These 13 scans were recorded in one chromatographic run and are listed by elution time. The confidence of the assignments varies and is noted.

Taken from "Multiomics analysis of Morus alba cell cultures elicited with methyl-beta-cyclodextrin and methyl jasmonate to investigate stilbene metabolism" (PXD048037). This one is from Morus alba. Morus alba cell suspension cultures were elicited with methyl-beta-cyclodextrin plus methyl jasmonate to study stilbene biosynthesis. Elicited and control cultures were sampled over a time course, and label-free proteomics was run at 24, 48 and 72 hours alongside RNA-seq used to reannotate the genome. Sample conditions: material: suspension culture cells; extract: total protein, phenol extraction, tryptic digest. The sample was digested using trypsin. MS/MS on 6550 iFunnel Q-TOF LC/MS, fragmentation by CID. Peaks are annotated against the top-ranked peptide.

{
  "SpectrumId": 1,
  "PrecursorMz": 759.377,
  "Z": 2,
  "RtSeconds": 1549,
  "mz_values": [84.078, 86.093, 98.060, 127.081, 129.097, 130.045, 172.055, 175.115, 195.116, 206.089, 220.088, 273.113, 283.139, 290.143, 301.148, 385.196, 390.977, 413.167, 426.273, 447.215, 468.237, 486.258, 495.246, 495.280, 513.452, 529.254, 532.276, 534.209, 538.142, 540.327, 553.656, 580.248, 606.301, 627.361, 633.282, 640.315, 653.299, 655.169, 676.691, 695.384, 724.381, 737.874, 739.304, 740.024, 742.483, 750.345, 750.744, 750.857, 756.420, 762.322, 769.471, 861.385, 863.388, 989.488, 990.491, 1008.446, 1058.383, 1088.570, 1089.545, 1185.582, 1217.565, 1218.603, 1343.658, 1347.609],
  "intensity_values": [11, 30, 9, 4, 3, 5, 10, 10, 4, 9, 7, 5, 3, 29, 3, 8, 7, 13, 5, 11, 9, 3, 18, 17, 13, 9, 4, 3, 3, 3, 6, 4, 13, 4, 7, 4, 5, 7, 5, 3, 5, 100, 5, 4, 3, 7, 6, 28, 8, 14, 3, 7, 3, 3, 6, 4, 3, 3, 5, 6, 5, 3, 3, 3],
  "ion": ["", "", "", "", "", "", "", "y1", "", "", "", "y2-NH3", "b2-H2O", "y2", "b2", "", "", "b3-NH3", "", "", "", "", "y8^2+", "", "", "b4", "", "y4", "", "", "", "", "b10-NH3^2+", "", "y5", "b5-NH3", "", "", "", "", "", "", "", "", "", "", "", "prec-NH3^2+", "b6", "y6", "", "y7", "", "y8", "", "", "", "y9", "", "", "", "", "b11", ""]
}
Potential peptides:
#1 K[Carbamyl]EEVKVEVEDDR | favoured
#2 [Carbamyl]-KEEVKVEVEDDR | outside chance

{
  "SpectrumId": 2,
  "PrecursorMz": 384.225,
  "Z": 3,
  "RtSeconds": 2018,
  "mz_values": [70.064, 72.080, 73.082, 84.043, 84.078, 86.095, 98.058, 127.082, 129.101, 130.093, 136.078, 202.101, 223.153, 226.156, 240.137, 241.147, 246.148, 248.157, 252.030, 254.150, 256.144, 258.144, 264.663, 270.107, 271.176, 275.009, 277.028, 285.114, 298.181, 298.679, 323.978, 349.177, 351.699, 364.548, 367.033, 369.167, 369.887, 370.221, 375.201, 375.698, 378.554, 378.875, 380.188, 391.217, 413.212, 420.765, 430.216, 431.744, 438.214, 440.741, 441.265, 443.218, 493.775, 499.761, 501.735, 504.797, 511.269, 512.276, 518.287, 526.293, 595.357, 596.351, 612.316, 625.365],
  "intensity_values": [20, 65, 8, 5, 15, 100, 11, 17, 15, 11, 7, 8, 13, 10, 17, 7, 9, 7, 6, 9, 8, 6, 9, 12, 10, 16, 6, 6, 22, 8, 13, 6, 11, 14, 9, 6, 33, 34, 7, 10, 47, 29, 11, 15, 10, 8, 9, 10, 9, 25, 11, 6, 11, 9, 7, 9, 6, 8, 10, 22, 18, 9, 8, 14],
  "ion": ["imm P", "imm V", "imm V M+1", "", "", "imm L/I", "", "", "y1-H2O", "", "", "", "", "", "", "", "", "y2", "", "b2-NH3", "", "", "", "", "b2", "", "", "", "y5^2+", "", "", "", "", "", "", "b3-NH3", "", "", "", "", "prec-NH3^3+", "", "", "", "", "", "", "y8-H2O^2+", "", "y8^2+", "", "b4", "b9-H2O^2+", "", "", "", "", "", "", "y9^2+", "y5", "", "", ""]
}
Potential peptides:
#1 VK[Carbamyl]DGIPHLTK | probable
Calculated monoisotopic mass: 1149.6506 Da; Stretches of unproven order: D3-G4, P6-L8, T9-K10

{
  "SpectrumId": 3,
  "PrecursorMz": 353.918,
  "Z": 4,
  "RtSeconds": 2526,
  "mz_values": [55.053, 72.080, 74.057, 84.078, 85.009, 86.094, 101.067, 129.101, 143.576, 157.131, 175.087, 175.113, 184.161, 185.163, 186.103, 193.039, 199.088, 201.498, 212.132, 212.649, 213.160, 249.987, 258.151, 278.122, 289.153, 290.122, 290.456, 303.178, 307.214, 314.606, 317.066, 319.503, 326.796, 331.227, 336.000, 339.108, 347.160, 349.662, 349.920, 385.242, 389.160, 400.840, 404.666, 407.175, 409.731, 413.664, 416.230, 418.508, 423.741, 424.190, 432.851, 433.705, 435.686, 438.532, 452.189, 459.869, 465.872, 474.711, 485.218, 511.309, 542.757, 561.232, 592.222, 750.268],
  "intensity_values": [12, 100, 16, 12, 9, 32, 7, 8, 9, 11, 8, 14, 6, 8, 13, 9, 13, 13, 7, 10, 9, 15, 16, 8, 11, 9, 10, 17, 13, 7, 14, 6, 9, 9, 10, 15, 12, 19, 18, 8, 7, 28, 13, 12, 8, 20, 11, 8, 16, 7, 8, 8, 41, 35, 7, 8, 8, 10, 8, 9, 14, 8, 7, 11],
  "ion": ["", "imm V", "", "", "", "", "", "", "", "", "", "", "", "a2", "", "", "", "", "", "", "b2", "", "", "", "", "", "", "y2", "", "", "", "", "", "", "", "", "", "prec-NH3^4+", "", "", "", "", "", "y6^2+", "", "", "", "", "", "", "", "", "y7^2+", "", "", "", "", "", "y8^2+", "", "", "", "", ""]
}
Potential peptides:
#1 VIAC[Carbamidomethyl]VGETLEQR with a calcium ion in place of two protons (+37.947 Da); the site is not settled | outside chance

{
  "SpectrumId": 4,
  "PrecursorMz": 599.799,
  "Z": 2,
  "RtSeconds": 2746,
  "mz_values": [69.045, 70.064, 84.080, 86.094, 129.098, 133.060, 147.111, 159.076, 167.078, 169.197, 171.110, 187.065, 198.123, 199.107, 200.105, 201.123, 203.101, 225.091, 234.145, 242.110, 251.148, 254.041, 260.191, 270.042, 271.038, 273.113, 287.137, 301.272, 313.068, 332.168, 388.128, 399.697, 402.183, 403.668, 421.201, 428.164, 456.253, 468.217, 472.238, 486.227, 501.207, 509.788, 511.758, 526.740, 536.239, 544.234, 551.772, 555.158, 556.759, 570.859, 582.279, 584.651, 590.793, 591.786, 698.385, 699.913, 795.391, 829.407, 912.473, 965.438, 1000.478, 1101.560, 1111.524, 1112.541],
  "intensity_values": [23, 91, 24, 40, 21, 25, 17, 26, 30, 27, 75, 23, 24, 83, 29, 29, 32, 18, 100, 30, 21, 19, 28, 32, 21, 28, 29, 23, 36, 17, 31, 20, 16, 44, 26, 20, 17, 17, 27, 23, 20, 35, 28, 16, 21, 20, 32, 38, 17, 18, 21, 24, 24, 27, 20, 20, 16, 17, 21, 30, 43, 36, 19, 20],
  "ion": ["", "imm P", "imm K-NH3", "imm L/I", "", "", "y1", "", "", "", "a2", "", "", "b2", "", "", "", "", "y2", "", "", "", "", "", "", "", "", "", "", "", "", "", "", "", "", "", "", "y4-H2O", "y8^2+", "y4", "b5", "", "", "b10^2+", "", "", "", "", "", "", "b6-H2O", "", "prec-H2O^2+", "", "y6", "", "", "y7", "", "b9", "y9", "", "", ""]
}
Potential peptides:
#1 PTGNMVLHDSK | secure
Calculated monoisotopic mass: 1197.5812 Da; Cleavage: one end was not made by the enzyme; Stretches of unproven order: P1-T2, V6-L7, H8-D9

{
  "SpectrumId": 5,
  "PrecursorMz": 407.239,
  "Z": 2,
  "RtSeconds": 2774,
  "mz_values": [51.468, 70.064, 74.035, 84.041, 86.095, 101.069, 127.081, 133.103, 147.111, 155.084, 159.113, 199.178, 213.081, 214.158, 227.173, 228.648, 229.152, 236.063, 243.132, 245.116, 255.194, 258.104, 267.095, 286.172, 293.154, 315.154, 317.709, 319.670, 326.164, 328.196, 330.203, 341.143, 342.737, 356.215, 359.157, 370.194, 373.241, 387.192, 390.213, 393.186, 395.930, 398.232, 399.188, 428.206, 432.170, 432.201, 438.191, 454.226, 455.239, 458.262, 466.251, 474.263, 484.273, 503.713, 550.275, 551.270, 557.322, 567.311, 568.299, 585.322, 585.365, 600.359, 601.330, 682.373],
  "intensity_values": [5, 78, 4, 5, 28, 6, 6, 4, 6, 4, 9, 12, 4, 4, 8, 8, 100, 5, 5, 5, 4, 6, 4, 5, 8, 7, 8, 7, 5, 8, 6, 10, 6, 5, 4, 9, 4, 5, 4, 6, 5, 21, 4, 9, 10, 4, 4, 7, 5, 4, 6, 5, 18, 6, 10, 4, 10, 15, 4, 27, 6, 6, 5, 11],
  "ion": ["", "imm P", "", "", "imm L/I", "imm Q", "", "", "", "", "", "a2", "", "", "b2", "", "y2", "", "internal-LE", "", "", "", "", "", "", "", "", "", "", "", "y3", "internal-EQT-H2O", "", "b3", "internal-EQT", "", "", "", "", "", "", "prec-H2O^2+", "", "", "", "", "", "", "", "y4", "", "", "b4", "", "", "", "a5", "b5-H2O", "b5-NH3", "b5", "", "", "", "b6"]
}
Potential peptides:
#1 ILEQTPL | probable
Calculated monoisotopic mass: 812.4644 Da; Cleavage: one end was not made by the enzyme; Stretches of unproven order: none

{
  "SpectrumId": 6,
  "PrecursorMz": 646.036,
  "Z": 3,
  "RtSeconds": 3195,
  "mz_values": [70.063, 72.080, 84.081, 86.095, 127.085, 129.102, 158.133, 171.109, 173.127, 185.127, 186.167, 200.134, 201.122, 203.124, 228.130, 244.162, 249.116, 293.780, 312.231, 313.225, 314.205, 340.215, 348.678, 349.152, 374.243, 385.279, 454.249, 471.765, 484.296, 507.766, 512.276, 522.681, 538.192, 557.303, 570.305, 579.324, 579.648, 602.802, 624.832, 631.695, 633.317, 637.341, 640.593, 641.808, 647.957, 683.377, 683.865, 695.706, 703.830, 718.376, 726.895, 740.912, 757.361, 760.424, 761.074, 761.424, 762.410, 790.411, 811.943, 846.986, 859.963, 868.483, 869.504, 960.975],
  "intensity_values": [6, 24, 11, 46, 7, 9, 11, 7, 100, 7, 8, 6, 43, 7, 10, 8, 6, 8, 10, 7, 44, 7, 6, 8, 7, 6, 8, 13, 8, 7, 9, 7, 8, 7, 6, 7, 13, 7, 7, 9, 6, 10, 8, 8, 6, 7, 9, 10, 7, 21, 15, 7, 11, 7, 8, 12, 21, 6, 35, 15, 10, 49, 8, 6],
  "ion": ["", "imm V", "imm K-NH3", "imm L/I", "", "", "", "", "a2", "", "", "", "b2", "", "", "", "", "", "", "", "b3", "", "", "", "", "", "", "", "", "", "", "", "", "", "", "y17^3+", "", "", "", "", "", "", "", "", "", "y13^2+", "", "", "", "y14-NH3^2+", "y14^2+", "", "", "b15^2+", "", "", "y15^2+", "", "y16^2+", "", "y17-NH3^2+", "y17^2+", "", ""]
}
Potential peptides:
#1 TVIVASGAVKHEDIVGAVK[Carbamyl] | outside chance

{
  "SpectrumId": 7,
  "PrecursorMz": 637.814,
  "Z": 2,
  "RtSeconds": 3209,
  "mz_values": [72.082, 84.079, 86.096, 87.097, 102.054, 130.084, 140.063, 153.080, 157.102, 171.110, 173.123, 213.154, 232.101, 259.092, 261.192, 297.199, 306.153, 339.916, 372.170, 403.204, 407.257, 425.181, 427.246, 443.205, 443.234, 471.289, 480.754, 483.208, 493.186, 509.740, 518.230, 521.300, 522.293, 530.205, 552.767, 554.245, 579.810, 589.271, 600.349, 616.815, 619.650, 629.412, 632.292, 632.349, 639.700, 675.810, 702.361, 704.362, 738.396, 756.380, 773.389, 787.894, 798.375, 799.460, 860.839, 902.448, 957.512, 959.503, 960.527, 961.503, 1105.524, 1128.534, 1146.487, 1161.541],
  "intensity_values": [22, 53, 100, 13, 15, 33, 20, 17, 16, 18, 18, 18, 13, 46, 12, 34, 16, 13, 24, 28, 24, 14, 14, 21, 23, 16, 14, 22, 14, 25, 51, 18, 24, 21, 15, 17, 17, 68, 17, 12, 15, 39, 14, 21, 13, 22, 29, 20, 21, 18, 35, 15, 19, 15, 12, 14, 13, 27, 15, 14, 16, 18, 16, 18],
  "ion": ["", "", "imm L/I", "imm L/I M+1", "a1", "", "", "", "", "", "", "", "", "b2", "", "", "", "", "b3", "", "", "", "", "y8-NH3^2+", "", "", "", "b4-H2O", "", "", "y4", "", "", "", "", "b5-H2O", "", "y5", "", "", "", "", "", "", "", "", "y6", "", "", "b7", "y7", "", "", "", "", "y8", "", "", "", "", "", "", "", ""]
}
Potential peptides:
#1 EELEALADPMR selected as M+1 | secure
Calculated monoisotopic mass: 1272.6020 Da; Stretches of unproven order: D8-R11

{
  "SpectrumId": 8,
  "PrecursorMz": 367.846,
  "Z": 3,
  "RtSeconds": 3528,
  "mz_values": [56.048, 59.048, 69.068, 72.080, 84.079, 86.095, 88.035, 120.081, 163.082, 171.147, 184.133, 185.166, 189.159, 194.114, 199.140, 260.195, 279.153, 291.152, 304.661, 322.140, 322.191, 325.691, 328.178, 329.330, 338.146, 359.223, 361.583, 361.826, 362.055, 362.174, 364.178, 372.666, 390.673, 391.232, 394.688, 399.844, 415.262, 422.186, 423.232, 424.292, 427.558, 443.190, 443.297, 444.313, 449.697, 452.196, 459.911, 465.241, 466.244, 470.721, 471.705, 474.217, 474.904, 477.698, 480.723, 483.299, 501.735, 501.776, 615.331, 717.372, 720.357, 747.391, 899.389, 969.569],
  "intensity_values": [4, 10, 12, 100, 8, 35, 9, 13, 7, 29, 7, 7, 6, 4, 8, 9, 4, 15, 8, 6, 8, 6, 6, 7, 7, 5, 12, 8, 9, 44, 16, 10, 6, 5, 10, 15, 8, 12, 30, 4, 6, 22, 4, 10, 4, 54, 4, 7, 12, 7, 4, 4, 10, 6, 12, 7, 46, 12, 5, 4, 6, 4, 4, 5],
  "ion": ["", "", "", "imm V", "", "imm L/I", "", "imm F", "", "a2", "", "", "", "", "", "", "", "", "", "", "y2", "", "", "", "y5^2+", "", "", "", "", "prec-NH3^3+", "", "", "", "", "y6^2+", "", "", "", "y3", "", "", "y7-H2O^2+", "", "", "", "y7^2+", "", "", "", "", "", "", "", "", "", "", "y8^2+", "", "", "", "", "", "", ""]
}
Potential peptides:
#1 VVDIVDTFR + a calcium ion in place of two protons (+37.947 Da) (site open) | probable

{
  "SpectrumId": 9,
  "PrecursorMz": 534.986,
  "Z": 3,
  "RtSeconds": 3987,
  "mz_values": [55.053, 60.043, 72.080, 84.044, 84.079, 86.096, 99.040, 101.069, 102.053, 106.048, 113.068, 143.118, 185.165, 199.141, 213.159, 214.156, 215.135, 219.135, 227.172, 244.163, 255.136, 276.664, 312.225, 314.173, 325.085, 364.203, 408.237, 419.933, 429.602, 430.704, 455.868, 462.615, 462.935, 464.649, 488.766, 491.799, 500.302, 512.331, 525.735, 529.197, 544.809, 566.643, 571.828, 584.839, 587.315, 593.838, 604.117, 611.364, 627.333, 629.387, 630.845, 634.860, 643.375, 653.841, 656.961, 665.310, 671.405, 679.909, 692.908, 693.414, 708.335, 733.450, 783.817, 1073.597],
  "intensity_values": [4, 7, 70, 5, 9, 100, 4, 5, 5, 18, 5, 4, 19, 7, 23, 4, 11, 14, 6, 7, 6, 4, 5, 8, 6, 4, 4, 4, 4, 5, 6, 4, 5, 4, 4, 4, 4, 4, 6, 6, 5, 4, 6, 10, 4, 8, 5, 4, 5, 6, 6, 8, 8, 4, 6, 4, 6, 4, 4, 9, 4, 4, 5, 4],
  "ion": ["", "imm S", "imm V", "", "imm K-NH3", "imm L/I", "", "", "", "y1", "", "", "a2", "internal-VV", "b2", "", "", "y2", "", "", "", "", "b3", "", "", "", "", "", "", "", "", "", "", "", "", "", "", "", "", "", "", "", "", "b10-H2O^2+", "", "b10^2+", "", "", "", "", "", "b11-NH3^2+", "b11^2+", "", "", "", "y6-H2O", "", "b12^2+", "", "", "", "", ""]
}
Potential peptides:
#1 VIVVDYKPTK[Carbamyl]VVLS | uncertain

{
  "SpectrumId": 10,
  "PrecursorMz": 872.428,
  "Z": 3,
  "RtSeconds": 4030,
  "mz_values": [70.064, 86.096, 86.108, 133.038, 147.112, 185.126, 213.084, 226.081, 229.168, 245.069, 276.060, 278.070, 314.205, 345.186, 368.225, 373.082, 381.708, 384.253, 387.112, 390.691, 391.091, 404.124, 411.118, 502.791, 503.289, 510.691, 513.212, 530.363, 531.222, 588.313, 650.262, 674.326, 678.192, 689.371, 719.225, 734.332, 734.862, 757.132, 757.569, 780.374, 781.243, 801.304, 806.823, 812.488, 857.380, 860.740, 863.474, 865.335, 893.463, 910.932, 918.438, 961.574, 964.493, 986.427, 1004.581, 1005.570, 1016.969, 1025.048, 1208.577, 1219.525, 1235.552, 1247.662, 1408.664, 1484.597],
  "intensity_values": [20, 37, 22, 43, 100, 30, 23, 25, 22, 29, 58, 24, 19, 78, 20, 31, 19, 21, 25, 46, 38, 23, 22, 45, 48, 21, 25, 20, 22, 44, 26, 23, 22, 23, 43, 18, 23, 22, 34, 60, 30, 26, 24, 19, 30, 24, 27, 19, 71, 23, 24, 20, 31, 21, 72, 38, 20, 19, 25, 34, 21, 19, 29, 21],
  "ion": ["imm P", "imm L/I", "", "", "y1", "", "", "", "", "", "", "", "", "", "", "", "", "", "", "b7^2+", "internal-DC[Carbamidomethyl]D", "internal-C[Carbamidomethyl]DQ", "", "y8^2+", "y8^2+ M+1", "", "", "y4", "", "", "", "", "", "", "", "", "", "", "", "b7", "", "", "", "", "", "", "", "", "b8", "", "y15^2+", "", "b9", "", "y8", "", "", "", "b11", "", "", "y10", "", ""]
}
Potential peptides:
#1 HAAQLC[Carbamidomethyl]VLAEDC[Carbamidomethyl]DQPDYVK[Carbamyl]LVK | outside chance
#2 HAAQLC[Carbamidomethyl]VLAEDC[Carbamidomethyl]DQPDYVKLVK[Carbamyl] | outside chance

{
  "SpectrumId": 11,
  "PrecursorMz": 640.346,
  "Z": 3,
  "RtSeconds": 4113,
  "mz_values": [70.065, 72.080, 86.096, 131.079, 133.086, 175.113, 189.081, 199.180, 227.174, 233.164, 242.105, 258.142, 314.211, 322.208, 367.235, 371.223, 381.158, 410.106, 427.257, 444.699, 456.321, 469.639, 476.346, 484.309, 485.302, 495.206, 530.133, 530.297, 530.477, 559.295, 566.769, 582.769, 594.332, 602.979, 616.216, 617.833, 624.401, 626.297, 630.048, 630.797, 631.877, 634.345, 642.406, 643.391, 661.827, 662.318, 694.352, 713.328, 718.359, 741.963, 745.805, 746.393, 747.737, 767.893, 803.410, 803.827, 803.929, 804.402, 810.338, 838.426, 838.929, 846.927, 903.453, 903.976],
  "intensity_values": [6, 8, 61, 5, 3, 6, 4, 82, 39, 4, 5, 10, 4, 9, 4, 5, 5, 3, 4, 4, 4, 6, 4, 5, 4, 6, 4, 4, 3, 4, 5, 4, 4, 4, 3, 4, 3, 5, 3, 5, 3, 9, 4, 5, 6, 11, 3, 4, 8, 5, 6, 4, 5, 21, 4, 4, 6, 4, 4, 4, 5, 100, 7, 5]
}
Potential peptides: no confident match

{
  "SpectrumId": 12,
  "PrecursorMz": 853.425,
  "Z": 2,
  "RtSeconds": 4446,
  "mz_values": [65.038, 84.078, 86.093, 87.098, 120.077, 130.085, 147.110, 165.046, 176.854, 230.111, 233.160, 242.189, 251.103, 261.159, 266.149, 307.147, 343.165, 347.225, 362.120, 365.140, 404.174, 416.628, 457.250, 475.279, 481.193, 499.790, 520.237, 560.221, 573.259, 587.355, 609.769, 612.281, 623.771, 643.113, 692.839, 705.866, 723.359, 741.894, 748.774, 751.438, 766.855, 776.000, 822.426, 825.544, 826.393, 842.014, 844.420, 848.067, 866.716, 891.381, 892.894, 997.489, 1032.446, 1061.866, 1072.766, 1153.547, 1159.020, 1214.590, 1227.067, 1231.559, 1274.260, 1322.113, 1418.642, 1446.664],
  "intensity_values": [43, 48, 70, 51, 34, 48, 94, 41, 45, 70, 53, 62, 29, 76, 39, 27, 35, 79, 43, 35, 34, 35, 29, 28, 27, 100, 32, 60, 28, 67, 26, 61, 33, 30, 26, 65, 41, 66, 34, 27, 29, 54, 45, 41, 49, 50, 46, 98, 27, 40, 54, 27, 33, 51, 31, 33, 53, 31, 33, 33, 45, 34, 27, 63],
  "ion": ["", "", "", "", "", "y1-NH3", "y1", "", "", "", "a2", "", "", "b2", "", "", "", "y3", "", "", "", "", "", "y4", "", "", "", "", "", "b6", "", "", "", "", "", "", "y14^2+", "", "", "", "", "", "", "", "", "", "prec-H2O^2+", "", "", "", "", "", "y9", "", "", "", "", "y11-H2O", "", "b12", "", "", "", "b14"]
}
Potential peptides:
#1 LFVGGLSFGTDDQSLK and a sodium ion in place of a proton (+21.982 Da), position not fixed by the fragments | uncertain

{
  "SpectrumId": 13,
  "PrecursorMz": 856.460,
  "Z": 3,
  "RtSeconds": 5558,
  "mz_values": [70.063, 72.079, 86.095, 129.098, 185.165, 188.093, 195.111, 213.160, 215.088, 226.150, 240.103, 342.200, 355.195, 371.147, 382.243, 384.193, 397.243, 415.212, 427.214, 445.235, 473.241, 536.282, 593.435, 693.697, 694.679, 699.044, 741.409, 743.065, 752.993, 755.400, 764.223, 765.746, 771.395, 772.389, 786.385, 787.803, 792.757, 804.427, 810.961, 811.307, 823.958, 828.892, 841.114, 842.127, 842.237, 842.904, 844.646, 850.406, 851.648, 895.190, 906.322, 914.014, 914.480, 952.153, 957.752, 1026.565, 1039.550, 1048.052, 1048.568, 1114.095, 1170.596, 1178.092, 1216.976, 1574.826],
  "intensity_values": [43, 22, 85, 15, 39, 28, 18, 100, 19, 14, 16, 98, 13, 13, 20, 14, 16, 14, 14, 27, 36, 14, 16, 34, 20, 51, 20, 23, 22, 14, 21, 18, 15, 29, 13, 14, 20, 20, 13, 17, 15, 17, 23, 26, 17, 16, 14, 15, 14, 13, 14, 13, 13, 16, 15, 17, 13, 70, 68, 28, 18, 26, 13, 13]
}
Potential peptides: none found